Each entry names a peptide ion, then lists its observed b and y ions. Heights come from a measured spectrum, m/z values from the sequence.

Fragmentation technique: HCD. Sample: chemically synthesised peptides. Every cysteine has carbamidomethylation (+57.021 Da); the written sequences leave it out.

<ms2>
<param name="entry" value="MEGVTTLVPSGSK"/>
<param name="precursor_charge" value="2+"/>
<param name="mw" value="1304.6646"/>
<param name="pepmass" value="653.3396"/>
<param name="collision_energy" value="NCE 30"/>
<x>147.113 261.090 291.166 318.112 378.198 417.180 475.251 574.320 687.404 788.451 889.499 988.567 1045.589 1174.631</x>
<relInt>5 38 2 36 4 5 100 20 14 19 56 2 24 2</relInt>
<assignment>"y1+" "b2+" "y3+" "b3+" "y4+" "b4+" "y5+" "y6+" "y7+" "y8+" "y9+" "y10+" "y11+" "y12+"</assignment>
</ms2>

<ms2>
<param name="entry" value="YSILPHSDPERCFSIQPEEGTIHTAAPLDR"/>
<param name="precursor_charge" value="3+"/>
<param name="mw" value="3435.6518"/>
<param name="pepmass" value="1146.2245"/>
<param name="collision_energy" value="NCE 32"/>
<x>175.119 251.103 364.187 440.735 477.271 500.283 571.320 576.312 640.833 642.357 711.382 728.338 743.405 753.881 817.910 845.388 880.464 901.930 913.441 965.959 993.548 1094.595 1143.528 1149.568 1151.617 1222.563 1262.616 1280.659 1363.646 1432.175 1455.669 1480.701 1506.755 1634.813 1930.912</x>
<relInt>59 31 44 13 11 30 17 8 8 30 5 16 39 60 4 14 57 13 31 43 13 6 6 12 33 8 100 19 17 14 14 96 83 8 9</relInt>
<assignment>"y1+" "b2+" "b3+" "y8++" "b4+" "y4+" "y5+" "y11++" "y12++" "y6+" "b6+" "b12++" "y7+" "y14++" "y15++" "b14++" "y8+" "b15++" "b8+" "b16++" "y9+" "y10+" "b19++" "y20++" "y11+" "b21++" "y22++" "y12+" "y24++" "y25++" "b12+" "y26++" "y14+" "y15+" "b16+"</assignment>
</ms2>

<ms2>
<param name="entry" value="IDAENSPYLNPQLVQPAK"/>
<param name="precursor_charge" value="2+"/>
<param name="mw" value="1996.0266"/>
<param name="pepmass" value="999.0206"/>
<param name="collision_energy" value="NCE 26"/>
<x>147.113 218.150 229.118 300.155 315.203 429.198 443.261 542.330 543.241 630.273 655.414 684.388 727.904 783.472 784.925 880.525 890.389 994.568 1003.473 1107.652 1117.516 1270.715 1342.627 1367.768 1454.800 1554.780 1568.843 1682.838</x>
<relInt>5 2 11 10 56 12 24 13 9 18 7 12 5 2 2 79 7 46 8 16 14 8 2 100 19 2 10 4</relInt>
<assignment>"y1+" "y2+" "b2+" "b3+" "y3+" "b4+" "y4+" "y5+" "b5+" "b6+" "y6+" "y12++" "y13++" "y7+" "y14++" "y8+" "b8+" "y9+" "b9+" "y10+" "b10+" "y11+" "b12+" "y12+" "y13+" "b14+" "y14+" "b15+"</assignment>
</ms2>

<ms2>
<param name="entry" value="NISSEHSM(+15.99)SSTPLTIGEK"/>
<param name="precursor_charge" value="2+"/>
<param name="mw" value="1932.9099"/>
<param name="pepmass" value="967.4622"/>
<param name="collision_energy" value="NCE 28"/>
<x>147.113 228.134 333.177 446.261 547.309 668.300 702.345 755.332 757.445 810.383 853.899 858.493 902.367 910.441 989.399 1032.557 1177.479 1266.625 1387.616</x>
<relInt>13 32 94 44 39 55 67 14 78 43 100 13 12 13 12 15 43 42 10</relInt>
<assignment>"y1+" "b2+" "y3+" "y4+" "y5+" "b6+" "y13++" "b7+" "y7+" "y15++" "y16++" "y8+" "b8+" "y17++" "b9+" "y10+" "b11+" "y12+" "b13+"</assignment>
</ms2>

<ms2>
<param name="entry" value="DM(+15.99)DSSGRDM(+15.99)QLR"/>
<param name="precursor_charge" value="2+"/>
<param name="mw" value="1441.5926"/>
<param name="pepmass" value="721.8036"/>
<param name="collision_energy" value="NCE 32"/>
<x>175.119 263.070 288.203 378.097 416.262 446.227 489.743 533.259 563.297 590.772 664.290 678.324 765.283 880.310 1268.488</x>
<relInt>30 7 3 6 4 7 3 100 25 9 62 2 5 18 3</relInt>
<assignment>"y1+" "b2+" "y2+" "b3+" "y3+" "y7++" "y8++" "y9++" "y4+" "y10++" "y11++" "y5+" "b7+" "b8+" "b11+"</assignment>
</ms2>

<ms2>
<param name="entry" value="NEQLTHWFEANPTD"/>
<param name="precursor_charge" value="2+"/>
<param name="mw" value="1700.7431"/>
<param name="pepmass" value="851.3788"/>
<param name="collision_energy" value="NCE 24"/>
<x>134.045 235.092 244.093 332.145 372.151 446.188 485.235 517.225 593.270 628.788 646.268 685.810 723.342 734.336 784.860 794.357 909.421 1056.490 1185.532 1256.569 1370.612</x>
<relInt>1 5 2 100 3 12 2 2 4 5 1 7 4 3 5 4 7 9 8 13 48</relInt>
<assignment>"y1+" "y2+" "b2+" "y3+" "b3+" "y4+" "b4+" "y5+" "b9++" "b10++" "y6+" "b11++" "b6+" "b12++" "b13++" "y13++" "b7+" "b8+" "b9+" "b10+" "b11+"</assignment>
</ms2>

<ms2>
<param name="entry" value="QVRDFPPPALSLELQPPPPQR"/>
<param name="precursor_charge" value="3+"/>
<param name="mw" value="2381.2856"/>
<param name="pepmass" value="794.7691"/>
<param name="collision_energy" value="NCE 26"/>
<x>175.119 228.134 297.672 346.198 372.195 400.230 420.722 469.248 497.283 504.767 561.309 594.336 604.825 646.331 661.367 691.389 725.888 743.383 782.430 819.447 820.462 846.459 894.986 932.531 1008.526 1040.565 1061.574 1078.087 1121.610 1174.658 1208.642 1261.690 1321.726 1450.769 1691.911</x>
<relInt>3 3 5 25 2 2 4 2 6 9 11 12 12 5 6 100 29 5 9 14 4 8 3 11 7 2 7 2 10 2 4 2 5 3 7</relInt>
<assignment>"y1+" "b2+" "y5++" "y6++" "b6++" "y3+" "b7++" "b8++" "y4+" "b9++" "b10++" "y5+" "b11++" "b5+" "b12++" "y6+" "b13++" "b6+" "b14++" "y7+" "y15++" "b15++" "b16++" "y8+" "b9+" "b19++" "y9+" "y19++" "b10+" "y10+" "b11+" "y11+" "b12+" "b13+" "b15+"</assignment>
</ms2>

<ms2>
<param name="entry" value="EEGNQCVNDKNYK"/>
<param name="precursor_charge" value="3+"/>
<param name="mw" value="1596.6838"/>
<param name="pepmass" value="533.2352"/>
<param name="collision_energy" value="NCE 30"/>
<x>147.113 259.092 276.661 310.176 334.174 391.196 424.219 440.730 520.745 552.314 584.774 641.796 644.765 667.341 670.307 734.828 781.384 880.452 1040.483</x>
<relInt>22 9 4 15 7 39 18 35 76 19 36 14 3 12 100 10 33 17 12</relInt>
<assignment>"y1+" "b2+" "y4++" "y2+" "y5++" "y6++" "y3+" "y7++" "y8++" "y4+" "y9++" "y10++" "b11++" "y5+" "y11++" "y12++" "y6+" "y7+" "y8+"</assignment>
</ms2>

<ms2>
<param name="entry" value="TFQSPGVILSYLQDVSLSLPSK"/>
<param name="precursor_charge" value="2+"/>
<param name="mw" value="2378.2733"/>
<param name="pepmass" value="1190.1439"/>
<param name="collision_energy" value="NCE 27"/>
<x>249.123 331.198 377.182 444.282 464.214 531.314 644.398 717.357 731.430 775.427 830.441 943.525 958.541 1002.057 1066.086 1073.584 1186.668 1349.731 1436.763 1549.847 1662.931 1916.074</x>
<relInt>11 100 22 44 24 32 13 25 51 18 37 18 75 27 11 16 20 20 50 47 62 37</relInt>
<assignment>"b2+" "y3+" "b3+" "y4+" "b4+" "y5+" "y6+" "b7+" "y7+" "y14++" "b8+" "b9+" "y18++" "y19++" "y20++" "y10+" "y11+" "y12+" "y13+" "y14+" "y15+" "y18+"</assignment>
</ms2>